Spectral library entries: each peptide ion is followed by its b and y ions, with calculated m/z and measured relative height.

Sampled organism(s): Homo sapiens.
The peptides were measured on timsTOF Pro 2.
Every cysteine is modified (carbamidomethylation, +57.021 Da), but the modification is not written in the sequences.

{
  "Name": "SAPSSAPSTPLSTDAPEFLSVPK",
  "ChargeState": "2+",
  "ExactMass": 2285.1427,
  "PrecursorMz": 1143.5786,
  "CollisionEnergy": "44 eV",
  "mass_to_charge": [244.166, 501.230, 685.315, 690.419, 786.363, 916.514, 987.551, 1083.532, 1290.658, 1500.794],
  "int": [42.8, 100.0, 47.1, 38.6, 92.9, 34.3, 50.0, 51.4, 17.1, 14.3],
  "label": ["y(2)", "b(6)", "b(8)", "y(6)", "b(9)", "y(8)", "y(9)", "b(12)", "y(12)", "y(14)"]
}

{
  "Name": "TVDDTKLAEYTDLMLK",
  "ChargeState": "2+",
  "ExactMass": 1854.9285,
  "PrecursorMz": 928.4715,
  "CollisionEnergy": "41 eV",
  "mass_to_charge": [260.197, 391.237, 504.321, 532.225, 619.348, 660.320, 720.396, 773.404, 844.441, 883.459, 973.484, 1012.502, 1083.539, 1196.623, 1237.595],
  "int": [70.7, 61.2, 41.4, 31.9, 53.5, 43.1, 37.9, 74.1, 100.0, 9.5, 34.5, 69.8, 50.9, 9.5, 25.0],
  "label": ["y(2)", "y(3)", "y(4)", "b(5)", "y(5)", "b(6)", "y(6)", "b(7)", "b(8)", "y(7)", "b(9)", "y(8)", "y(9)", "y(10)", "b(11)"]
}

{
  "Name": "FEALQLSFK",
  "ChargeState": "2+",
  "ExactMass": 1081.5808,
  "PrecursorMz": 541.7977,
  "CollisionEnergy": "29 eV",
  "mass_to_charge": [277.118, 348.155, 381.213, 494.297, 622.356, 735.440, 806.477, 935.520, 936.483],
  "int": [65.2, 11.2, 33.7, 38.2, 28.7, 47.2, 100.0, 45.5, 47.8],
  "label": ["b(2)", "b(3)", "y(3)", "y(4)", "y(5)", "y(6)", "y(7)", "y(8)", "b(8)"]
}

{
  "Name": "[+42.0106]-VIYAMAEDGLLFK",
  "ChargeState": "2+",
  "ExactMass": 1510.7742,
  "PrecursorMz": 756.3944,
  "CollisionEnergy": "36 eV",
  "mass_to_charge": [294.181, 692.398, 820.391, 821.440, 892.477, 1023.518, 1218.608, 1365.676],
  "int": [50.4, 46.9, 42.6, 8.7, 100.0, 40.0, 53.9, 28.7],
  "label": ["y(2)", "y(6)", "b(7)", "y(7)", "y(8)", "y(9)", "b(11)", "b(12)"]
}

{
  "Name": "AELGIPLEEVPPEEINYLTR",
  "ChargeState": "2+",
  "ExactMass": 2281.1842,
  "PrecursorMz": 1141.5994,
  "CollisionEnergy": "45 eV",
  "mass_to_charge": [371.193, 484.277, 666.357, 694.413, 823.456, 952.499, 1051.567, 1134.579, 1148.620, 1231.632, 1459.743, 1588.785],
  "int": [35.3, 100.0, 31.4, 25.5, 31.4, 30.7, 34.6, 24.2, 23.5, 31.4, 7.2, 18.3],
  "label": ["b(4)", "b(5)", "y(5)", "b(7)", "b(8)", "b(9)", "b(10)", "y(9)", "b(11)", "y(10)", "y(12)", "y(13)"]
}

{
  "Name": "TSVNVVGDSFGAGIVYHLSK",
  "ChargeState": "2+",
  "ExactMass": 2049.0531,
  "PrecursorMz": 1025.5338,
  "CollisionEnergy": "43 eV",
  "mass_to_charge": [402.198, 484.288, 501.267, 600.335, 657.357, 772.384, 916.525, 987.562, 1044.584, 1063.505, 1134.543, 1278.684, 1304.648, 1450.733, 1566.780],
  "int": [55.2, 34.5, 75.9, 100.0, 63.2, 12.6, 78.2, 26.4, 27.6, 28.7, 55.2, 54.0, 68.9, 60.9, 33.3],
  "label": ["b(4)", "y(4)", "b(5)", "b(6)", "b(7)", "b(8)", "y(8)", "y(9)", "y(10)", "b(11)", "b(12)", "y(12)", "b(14)", "y(14)", "b(16)"]
}

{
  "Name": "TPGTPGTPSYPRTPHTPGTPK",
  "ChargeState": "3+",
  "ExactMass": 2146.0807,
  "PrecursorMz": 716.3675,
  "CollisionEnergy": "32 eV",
  "mass_to_charge": [244.166, 256.129, 357.177, 499.287, 511.251, 600.335, 612.299, 657.328, 768.402, 774.384, 818.926, 824.908, 847.436, 895.963, 946.487, 952.469, 974.997, 1023.524],
  "int": [51.3, 62.0, 34.5, 28.3, 10.6, 62.0, 52.2, 47.8, 71.7, 36.3, 71.7, 55.8, 43.4, 100.0, 49.6, 62.0, 77.0, 50.4],
  "label": ["y(2)", "b(3)", "b(4)", "y(5)", "b(6)", "y(6)", "b(7)", "b(13)^2", "y(14)^2", "b(15)^2", "y(15)^2", "b(16)^2", "y(16)^2", "y(17)^2", "y(18)^2", "b(19)^2", "y(19)^2", "y(20)^2"]
}

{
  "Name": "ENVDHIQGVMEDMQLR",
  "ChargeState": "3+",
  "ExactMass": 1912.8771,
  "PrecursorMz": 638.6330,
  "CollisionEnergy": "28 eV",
  "mass_to_charge": [244.093, 274.155, 288.203, 396.189, 416.262, 418.698, 447.209, 461.710, 496.743, 511.244, 539.755, 547.302, 562.264, 595.247, 603.784, 626.785, 662.329, 708.331, 749.819, 786.369, 791.372, 813.848, 835.903, 836.390, 892.925, 893.411, 922.412, 992.480, 1021.481, 1078.502, 1123.520, 1319.645],
  "int": [18.3, 47.8, 14.3, 24.5, 12.5, 41.5, 42.0, 80.4, 16.5, 41.1, 5.8, 47.8, 21.9, 20.5, 32.2, 22.3, 49.6, 19.2, 25.9, 14.3, 100.0, 15.2, 43.3, 5.8, 27.7, 30.8, 86.2, 45.5, 37.5, 23.2, 24.1, 30.3],
  "label": ["b(2)", "y(4)^2", "y(2)", "y(6)^2", "y(3)", "b(7)^2", "b(8)^2", "y(7)^2", "b(9)^2", "y(8)^2", "y(9)^2", "y(4)", "b(10)^2", "b(5)", "y(10)^2", "b(11)^2", "y(5)", "b(6)", "b(13)^2", "y(13)^2", "y(6)", "b(14)^2", "y(14)^2", "b(7)", "y(15)^2", "b(8)", "y(7)", "b(9)", "y(8)", "y(9)", "b(10)", "y(11)"]
}

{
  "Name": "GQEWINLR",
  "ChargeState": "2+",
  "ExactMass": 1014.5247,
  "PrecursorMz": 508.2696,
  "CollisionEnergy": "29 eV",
  "mass_to_charge": [402.246, 515.330, 614.293, 701.409, 728.336, 830.452, 841.420],
  "int": [53.5, 64.8, 62.0, 87.3, 62.0, 84.5, 100.0],
  "label": ["y(3)", "y(4)", "b(5)", "y(5)", "b(6)", "y(6)", "b(7)"]
}

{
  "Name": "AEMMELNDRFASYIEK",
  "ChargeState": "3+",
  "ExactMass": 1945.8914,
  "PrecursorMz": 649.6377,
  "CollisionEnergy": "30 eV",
  "mass_to_charge": [201.087, 276.155, 332.127, 389.239, 463.168, 507.274, 545.736, 552.303, 564.788, 592.211, 621.809, 639.335, 678.351, 705.295, 710.372, 742.873, 808.393, 819.338, 873.913, 938.434],
  "int": [11.2, 12.9, 8.2, 7.6, 7.6, 8.4, 1.4, 2.9, 15.5, 8.9, 13.6, 10.4, 17.3, 3.7, 5.2, 45.2, 49.9, 5.0, 100.0, 15.5],
  "label": ["b(2)", "y(2)", "b(3)", "y(3)", "b(4)", "y(8)^2", "b(9)^2", "y(4)", "y(9)^2", "b(5)", "y(10)^2", "y(5)", "y(11)^2", "b(6)", "y(6)", "y(12)^2", "y(13)^2", "b(7)", "y(14)^2", "y(15)^2"]
}